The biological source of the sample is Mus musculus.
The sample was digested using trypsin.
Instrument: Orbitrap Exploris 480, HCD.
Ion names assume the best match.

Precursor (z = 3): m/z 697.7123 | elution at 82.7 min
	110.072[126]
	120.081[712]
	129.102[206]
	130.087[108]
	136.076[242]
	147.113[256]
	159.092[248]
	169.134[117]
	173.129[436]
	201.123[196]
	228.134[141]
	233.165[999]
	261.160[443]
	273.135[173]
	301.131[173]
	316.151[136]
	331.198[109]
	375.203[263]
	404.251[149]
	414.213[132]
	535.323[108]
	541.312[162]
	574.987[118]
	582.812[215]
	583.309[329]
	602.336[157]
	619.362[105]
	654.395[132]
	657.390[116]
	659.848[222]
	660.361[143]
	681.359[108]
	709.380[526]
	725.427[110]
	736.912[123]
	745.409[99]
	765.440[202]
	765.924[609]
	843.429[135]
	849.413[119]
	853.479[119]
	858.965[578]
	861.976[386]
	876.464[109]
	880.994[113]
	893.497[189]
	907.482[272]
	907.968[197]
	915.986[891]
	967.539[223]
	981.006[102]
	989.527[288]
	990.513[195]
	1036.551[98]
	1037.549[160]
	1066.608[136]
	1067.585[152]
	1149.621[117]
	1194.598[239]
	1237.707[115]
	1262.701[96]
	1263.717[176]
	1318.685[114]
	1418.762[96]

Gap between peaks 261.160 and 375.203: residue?
They sit 114.043 apart, and that matches asparagine (N) (residue mass 114.043).

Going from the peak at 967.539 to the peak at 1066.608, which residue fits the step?
Observed difference: 99.069. Matching residue: valine (V). Residue mass: 99.068.

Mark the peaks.
147.113 (y(1)) | 404.251 (y(4)) | 541.312 (y(5)) | 654.395 (y(6)) | 725.427 (y(7)) | 967.539 (y(9)) | 1066.608 (y(10)) | 602.336 (y(11)^2) | 1318.685 (y(12)) | 659.848 (y(12)^2) | 709.380 (y(13)^2) | 765.924 (y(14)^2) | 858.965 (y(15)^2) | 915.986 (y(16)^2) | 989.527 (y(17)^2) | 261.160 (b(2)) | 375.203 (b(3)) | 129.102 (y(1)-H2O) | 130.087 (y(1)-NH3) | 907.482 (y(16)-NH3^2) | 981.006 (y(17)-NH3^2) | 233.165 (a(2)) | 273.135 (int NW-CO) | 301.131 (int NW) | 414.213 (int NWI) | 110.072 (imm H) | 120.081 (imm F) | 159.092 (imm W)

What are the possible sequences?
1) LFNWIVDHVNQALHSAVK (confidence 0.99)
Probably co-isolated: SLDWQMVFLQK (2+), giving 201.123 (b(2)) | 316.151 (b(3)) | 535.323 (y(4)) | 765.440 (y(6)) | 893.497 (y(7)) | 1194.598 (y(9))